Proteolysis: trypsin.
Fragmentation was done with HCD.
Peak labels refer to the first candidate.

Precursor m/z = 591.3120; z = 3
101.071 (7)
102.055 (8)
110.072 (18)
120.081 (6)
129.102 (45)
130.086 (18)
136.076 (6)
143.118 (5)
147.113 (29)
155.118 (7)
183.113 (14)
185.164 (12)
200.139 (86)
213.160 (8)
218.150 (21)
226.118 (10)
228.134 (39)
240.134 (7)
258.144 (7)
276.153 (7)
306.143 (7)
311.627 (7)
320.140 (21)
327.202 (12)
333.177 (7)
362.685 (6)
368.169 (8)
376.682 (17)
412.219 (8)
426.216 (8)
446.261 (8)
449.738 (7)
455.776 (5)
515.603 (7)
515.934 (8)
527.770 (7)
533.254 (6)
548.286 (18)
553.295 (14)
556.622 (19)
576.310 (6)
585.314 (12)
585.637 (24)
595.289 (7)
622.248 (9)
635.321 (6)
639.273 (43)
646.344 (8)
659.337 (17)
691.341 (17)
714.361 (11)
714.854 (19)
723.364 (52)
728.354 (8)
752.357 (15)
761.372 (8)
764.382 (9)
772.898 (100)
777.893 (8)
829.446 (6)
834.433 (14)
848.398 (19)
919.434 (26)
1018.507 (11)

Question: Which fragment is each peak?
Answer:
ion	m/z
y(1)	147.113
y(2)	276.153
y(4)	533.254
y(9)++	595.289
y(10)++	659.337
y(11)++	723.364
y(12)++	772.898
y(12)+++	515.603
y(13)++	829.446
y(13)+++	553.295
b(2)	228.134
b(3)	327.202
y(1)-H2O	129.102
y(1)-NH3	130.086
y(2)-H2O	258.144
y(11)-H2O++	714.361
y(11)-NH3++	714.854
y(12)-NH3++	764.382
a(2)	200.139
prec-H2O+++	585.314
prec-NH3+++	585.637
int. LV-CO	185.164
int. LV	213.160
Imm-Q	101.071
Imm-E	102.055
y(12)+++ iso1	515.934

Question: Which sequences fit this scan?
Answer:
1. NLVQKERELEEQEK | high
Probable co-eluting peptide: KEDEHLVASDAELDAK/3 at m/z 590.62, with y(2) 218.150, y(3) 333.177, y(4) 446.261, b(5) 639.273, y(6) 646.344, b(6) 752.357, y(7) 761.372, y(8) 848.398, y(9) 919.434, y(10) 1018.507